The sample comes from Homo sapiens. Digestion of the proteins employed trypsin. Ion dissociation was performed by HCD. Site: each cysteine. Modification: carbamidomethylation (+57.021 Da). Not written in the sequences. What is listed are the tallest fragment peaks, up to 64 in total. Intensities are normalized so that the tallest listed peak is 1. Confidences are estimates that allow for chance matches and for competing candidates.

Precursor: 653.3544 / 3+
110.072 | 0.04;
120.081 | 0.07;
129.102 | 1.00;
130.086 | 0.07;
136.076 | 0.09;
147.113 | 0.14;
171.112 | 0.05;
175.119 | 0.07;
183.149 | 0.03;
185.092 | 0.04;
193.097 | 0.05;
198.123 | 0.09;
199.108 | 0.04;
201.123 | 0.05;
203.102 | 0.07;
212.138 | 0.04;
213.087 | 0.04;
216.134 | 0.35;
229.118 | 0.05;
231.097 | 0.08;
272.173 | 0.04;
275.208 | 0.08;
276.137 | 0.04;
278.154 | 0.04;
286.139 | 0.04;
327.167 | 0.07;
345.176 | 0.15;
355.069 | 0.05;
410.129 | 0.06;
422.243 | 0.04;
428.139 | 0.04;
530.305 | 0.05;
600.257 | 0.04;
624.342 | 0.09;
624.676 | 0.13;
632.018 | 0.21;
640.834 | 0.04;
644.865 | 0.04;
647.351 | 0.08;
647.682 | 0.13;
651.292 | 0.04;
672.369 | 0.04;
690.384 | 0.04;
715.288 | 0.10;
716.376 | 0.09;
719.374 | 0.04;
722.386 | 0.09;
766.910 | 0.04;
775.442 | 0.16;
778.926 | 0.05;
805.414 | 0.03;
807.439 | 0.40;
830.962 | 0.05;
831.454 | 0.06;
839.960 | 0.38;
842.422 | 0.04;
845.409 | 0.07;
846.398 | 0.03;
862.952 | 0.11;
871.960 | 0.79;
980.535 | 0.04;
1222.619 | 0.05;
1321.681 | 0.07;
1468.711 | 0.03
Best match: SKEGLTERFELFVM(ox)KK
Confidence: firm, 99%
PTMs: oxidation on M14
Monoisotopic mass: 1957.0343 Da
Bond coverage: 9 of 15
Protein: Lysine--tRNA ligase (KARS1, Q15046)
Position in protein: 478-493
Protein's organism: Homo sapiens
Measured neutral mass: 1957.041 Da
Annotation: 120.081 (imm(F)), 129.102 (y1-H2O), 130.086 (y1-NH3), 147.113 (y1), 171.112 (int. GL), 198.123 (b2-H2O), 199.108 (b2-NH3), 203.102 (int. TE-CO), 213.087 (int. TE-H2O), 216.134 (b2), 231.097 (int. TE), 275.208 (y2), 276.137 (int. M(ox)K), 327.167 (b3-H2O), 345.176 (b3), 422.243 (y3), 624.342 (y15+++), 624.676 (y15+++ 13C), 632.018 (prec-CH4SO+++), 647.351 (prec-H2O+++), 647.682 (prec-NH3+++), 690.384 (y11-CH4SO++), 719.374 (b12++), 722.386 (y11++), 775.442 (y13-CH4SO++), 778.926 (y12++), 807.439 (y13++), 839.960 (y14-CH4SO++), 842.422 (b14++), 862.952 (y14-H2O++), 871.960 (y14++)